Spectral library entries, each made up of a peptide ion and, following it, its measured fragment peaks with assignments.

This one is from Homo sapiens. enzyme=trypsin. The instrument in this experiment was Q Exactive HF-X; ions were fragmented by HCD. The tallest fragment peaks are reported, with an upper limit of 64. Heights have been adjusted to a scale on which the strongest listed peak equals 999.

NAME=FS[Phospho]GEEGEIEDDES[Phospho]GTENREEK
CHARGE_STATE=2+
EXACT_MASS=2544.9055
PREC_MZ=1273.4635
#1 276.155 24 [y2]
#2 385.145 18
#3 403.162 26 [b4-H3PO4]
#4 532.203 44 [b5-H3PO4]
#5 561.302 19 [y4]
#6 571.207 32
#7 589.227 24 [b6-H3PO4]
#8 599.194 37
#9 675.343 53 [y5]
#10 700.261 33
#11 718.267 96 [b7-H3PO4]
#12 791.929 24
#13 804.383 21 [y6]
#14 831.355 93 [b8-H3PO4]
#15 909.885 39 [y16-H3PO4++]
#16 960.398 45 [b9-H3PO4]
#17 962.456 86 [y8]
#18 965.414 28
#19 974.415 29 [y17-H3PO4++]
#20 1006.011 74
#21 1006.497 70
#22 1014.435 33
#23 1031.474 35 [y9-H3PO4]
#24 1058.434 18
#25 1067.438 52 [y19-H3PO4++]
#26 1075.428 47 [b10-H3PO4]
#27 1093.449 19
#28 1102.441 24
#29 1106.933 38
#30 1111.452 21 [y9-H2O]
#31 1115.948 128
#32 1129.460 20 [y9]
#33 1142.509 24
#34 1151.963 32
#35 1157.486 27
#36 1157.967 44
#37 1160.522 99 [y10-H3PO4]
#38 1161.511 44
#39 1164.944 25
#40 1166.491 183
#41 1167.466 131
#42 1175.491 999
#43 1176.466 339
#44 1184.493 49
#45 1190.450 42 [b11-H3PO4]
#46 1192.078 22
#47 1215.475 69
#48 1224.482 295 [precursor-H3PO4++]
#49 1257.563 18
#50 1258.521 27
#51 1275.550 93 [y11-H3PO4]
#52 1291.113 31
#53 1341.627 19
#54 1372.568 25
#55 1373.526 51 [y11]
#56 1388.524 21
#57 1390.576 77 [y12-H3PO4]
#58 1488.547 29 [y12]
#59 1501.612 35
#60 1519.623 90 [y13-H3PO4]
#61 1617.594 21 [y13]
#62 1632.704 64 [y14-H3PO4]
#63 1730.698 23 [y14]
#64 1818.774 44 [y16-H3PO4]
Confidence: secure, 98%